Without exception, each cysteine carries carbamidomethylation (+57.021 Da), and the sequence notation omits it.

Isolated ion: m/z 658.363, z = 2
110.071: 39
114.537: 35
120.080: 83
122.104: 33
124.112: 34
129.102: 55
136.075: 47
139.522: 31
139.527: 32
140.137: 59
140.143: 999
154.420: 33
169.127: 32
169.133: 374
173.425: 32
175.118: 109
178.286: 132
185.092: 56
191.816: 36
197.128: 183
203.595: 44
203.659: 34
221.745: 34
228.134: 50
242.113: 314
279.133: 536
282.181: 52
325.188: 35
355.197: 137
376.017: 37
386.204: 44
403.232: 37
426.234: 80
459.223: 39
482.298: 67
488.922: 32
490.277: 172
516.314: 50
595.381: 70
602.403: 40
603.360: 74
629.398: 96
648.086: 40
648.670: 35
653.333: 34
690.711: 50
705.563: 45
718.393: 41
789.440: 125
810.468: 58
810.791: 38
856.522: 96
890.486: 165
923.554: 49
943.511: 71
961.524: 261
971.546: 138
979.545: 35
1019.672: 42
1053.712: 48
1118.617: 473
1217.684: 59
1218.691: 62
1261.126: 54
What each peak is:
- y(1), 175.12
- y(4), 490.28
- y(5), 603.36
- y(6), 789.44
- y(7), 890.49
- y(8), 961.52
- b(2), 185.09
- b(3), 242.11
- b(4), 355.20
- b(5), 426.23
- y(8)-H2O, 943.51
- imm. F, 120.08
Possible identities:
* [Acetyl]-AAGLATWLPFAR: confident, 99%
Elemental formula: C63H94N16O15
Matched intensity: 25%
Cleavages seen: 8 of 11
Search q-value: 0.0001
Protein's organism: Homo sapiens
Order not shown by the fragments: A1-A2, P9-A11

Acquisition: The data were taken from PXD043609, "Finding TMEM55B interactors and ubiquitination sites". The sample is from Homo sapiens. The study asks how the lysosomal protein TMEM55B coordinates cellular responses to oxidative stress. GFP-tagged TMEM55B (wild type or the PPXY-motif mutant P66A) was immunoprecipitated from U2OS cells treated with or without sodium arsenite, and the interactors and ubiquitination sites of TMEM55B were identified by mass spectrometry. Cleavage enzyme: trypsin. Instrument: Orbitrap Fusion Lumos (fragmentation by HCD).